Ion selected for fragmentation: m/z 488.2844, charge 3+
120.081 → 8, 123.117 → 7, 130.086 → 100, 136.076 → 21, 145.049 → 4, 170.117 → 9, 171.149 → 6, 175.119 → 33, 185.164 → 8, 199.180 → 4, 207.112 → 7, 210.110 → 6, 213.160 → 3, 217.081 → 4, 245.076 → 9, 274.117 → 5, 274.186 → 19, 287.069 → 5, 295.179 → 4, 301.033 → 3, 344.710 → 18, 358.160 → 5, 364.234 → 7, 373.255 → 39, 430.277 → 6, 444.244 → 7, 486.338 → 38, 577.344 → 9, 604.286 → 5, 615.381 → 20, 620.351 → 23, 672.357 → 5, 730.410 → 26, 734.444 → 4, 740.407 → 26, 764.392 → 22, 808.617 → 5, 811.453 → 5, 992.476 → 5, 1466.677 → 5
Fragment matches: y1 (175.119); a2 (199.180); y2 (274.186); int. LDE (358.160); b3 (364.234); y3 (373.255); y4 (486.338); y5 (615.381); b6 (620.351); y6 (730.410)
Best hit: LLHAQGLDELVVR (confidence 0.99)
Modifications: none; Calculated monoisotopic mass: 1461.8304 Da; Mass error: +0.7 ppm; Backbone bonds with an ion: 8 of 12; Protein match: CTP synthase (pyrG, A0A2K8UBS0); Taxon: Candidatus Thiodictyon; Neutral mass: 1461.831 Da

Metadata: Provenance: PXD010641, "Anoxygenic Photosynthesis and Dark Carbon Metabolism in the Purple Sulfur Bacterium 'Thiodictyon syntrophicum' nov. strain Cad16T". The specimen is from Candidatus Thiodictyon syntrophicum str. Cad16. Cell pellets lysed in sodium deoxycholate, sonicated, digested with iST kit; nanoLC C18 column, Q Exactive DDA, label-free quantification with MaxQuant. Sample conditions: strain: Cad16T; genome: GCA_002813775.1; material: cells from in situ dialysis bag culture; medium: autotrophic Pfennig's medium II; setting: Lake Cadagno chemocline, in situ. Proteins were proteolysed with trypsin. Fragmentation was carried out by HCD, with Q Exactive as the instrument.